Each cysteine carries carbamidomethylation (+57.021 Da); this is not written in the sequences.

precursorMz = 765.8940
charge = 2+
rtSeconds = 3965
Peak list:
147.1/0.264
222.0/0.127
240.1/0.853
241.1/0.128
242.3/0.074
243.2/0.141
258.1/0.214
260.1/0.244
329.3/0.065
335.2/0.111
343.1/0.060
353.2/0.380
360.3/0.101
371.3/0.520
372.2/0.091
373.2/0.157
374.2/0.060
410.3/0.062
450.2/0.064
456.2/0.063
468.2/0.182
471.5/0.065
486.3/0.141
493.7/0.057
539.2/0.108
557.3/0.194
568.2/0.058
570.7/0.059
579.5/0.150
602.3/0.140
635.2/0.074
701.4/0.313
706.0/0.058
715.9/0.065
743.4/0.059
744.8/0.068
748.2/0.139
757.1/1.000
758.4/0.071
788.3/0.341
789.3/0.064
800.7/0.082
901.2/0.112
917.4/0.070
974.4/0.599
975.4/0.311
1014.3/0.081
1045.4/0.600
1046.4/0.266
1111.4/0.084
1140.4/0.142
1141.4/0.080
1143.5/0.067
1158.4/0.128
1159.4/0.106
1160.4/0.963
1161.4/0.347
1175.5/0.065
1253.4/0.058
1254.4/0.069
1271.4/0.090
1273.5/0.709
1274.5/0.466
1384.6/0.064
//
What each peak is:
147.1 → y1
260.1 → y2
373.2 → y3
602.3 → y5
788.3 → y6
917.4 → y7
974.4 → y8
1045.4 → y9
1160.4 → y10
1273.5 → y11
701.4 → y12^2+
258.1 → b2
371.3 → b3
486.3 → b4
557.3 → b5
743.4 → b7
1158.4 → b10
1271.4 → b11
243.2 → y2-NH3
450.2 → y7-H2O^2+
1143.5 → y10-NH3
240.1 → b2-H2O
353.2 → b3-H2O
468.2 → b4-H2O
539.2 → b5-H2O
1140.4 → b10-H2O
1253.4 → b11-H2O
1254.4 → b11-NH3
343.1 → a3
757.1 → prec-H2O^2+
372.2 → b3 M+1
789.3 → y6 M+1
975.4 → y8 M+1
1046.4 → y9 M+1
1159.4 → b10 M+1
1161.4 → y10 M+1
1274.5 → y11 M+1
Suggested sequence: EKLDAGEWNDIIK
P(correct): 0.99
PTMs: none
Elemental formula: C68H107N17O23
Calculated mass: 1529.7726 Da
Precursor mass error: +0.6 ppm
Share of listed intensity explained: 83%
Cleavages seen: 11 of 12
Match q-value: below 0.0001
Organism: Filifactor alocis
Neutral mass: 1529.773 Da
Residues the ladder does not order: N9-D10

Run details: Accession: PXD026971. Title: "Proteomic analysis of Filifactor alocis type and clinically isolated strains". The sample was prepared from Filifactor alocis. Sample conditions: material: cells; medium: fastidious anaerobe agar; time: 3 days; extract: tryptic digest (PreOmics iST). Digestion was done with trypsin. Instrument: Orbitrap Fusion (fragmentation by HCD). Fragment m/z values are accurate only to about 0.5.